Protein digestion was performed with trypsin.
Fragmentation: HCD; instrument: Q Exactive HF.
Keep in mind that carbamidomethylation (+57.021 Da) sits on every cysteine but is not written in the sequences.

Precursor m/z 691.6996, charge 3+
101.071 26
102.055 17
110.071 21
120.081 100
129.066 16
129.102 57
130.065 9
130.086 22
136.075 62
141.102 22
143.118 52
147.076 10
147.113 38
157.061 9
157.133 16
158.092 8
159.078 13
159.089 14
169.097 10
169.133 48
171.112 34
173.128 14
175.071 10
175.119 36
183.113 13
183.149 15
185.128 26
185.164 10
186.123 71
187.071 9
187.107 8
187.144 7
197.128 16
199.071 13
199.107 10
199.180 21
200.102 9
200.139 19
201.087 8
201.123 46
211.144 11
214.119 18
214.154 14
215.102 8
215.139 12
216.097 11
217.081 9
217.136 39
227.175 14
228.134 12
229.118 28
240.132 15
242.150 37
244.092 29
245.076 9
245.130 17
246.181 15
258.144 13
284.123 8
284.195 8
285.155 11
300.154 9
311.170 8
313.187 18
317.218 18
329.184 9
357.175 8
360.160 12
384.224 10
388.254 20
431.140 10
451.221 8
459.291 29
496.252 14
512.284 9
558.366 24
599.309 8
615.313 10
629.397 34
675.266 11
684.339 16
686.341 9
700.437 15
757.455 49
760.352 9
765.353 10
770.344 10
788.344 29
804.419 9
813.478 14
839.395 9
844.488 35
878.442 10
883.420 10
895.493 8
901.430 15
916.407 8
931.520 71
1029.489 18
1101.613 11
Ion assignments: immonium E at 102.055; y1-H2O+ at 129.102; y1-NH3+ at 130.086; y1+ at 147.113; internal GAA at 200.102; internal AAA at 214.119; internal SGA at 216.097; a2+ at 217.136; internal GIS-H2O at 240.132; internal LAG at 242.150; b2+ at 245.130; y2+ at 246.181; internal GIS at 258.144; internal GIL at 284.195; internal EGI at 300.154; internal AAVA at 313.187; y3+ at 317.218; internal AGIS at 329.184; b3+ at 360.160; y4+ at 388.254; internal DEEG at 431.140; y5+ at 459.291; y6+ at 558.366; y7+ at 629.397; b6+ at 675.266; y8+ at 700.437; y9+ at 757.455; a7+ at 760.352; b7-H2O+ at 770.344; b7+ at 788.344; y10+ at 844.488; b8-H2O+ at 883.420; b8+ at 901.430; y11+ at 931.520; b10+ at 1029.489; y13+ at 1101.613
Proposed peptides: {"LMDEEGILAGISSGAAVAAAVK": "99%"}
Mods: none | Chemical formula: C89H153N23O31S | Theoretical neutral mass: 2072.0824 Da | Mass error: -2.6 ppm | Share of listed intensity explained: 40% | Bond coverage: 18 of 21 | Neutral mass: 2072.077 Da | Residues the ladder does not order: L1-M2, E4-G6